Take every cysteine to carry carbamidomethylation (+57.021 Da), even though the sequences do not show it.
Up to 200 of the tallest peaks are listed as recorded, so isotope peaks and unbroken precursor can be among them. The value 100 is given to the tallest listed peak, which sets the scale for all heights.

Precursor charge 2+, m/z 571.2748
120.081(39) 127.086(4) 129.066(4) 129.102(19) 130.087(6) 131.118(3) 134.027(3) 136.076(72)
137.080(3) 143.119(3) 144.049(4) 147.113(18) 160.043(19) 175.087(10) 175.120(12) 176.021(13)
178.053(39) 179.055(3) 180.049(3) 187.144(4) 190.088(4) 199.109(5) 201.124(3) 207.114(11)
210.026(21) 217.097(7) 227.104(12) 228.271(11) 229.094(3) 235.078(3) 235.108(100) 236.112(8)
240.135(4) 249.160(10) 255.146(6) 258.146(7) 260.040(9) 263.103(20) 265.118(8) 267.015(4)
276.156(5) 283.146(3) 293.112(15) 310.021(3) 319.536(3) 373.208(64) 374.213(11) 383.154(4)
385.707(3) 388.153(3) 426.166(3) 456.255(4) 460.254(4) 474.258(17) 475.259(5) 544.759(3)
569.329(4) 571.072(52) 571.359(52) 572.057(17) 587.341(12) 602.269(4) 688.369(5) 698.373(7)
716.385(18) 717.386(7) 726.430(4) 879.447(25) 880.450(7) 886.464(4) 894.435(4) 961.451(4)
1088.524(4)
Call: DFYELTPEK
Confidence: 99%
Modifications: none
Elemental formula: C53H76N10O18
Intensity explained: 56%
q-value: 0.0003
From protein: Alpha-1,4 glucan phosphorylase (LOC112461106, A0A6J1QHX1)
Protein positions: 471-479
Observed mass: 1140.535 Da
Annotation: imm. F at 120.081, y1-H2O at 129.102, y1-NH3 at 130.087, imm. Y at 136.076, imm. Y M+1 at 137.080, y1 at 147.113, internal-TP at 199.109, internal-PE at 227.104, a2 at 235.108, a2 M+1 at 236.112, y2-H2O at 258.146, b2 at 263.103, internal-YE-CO at 265.118, y2 at 276.156, internal-YE at 293.112, y3 at 373.208, y3 M+1 at 374.213, b3 at 426.166, y4 at 474.258, y4 M+1 at 475.259, y5-H2O at 569.329, y5 at 587.341, y6-H2O at 698.373, y6 at 716.385, y6 M+1 at 717.386, y7 at 879.447, y7 M+1 at 880.450

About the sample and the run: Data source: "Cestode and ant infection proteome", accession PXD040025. The sample originates from Temnothorax nylanderi. Haemolymph in ammonium bicarbonate, reduced (DTT), alkylated (iodoacetamide), LysC/trypsin digested, C18 StageTip; nanoLC 50 cm C18, 90 min gradient, Orbitrap Exploris 480 Top20 DDA with HCD. Protease for the digest: trypsin. These are HCD spectra.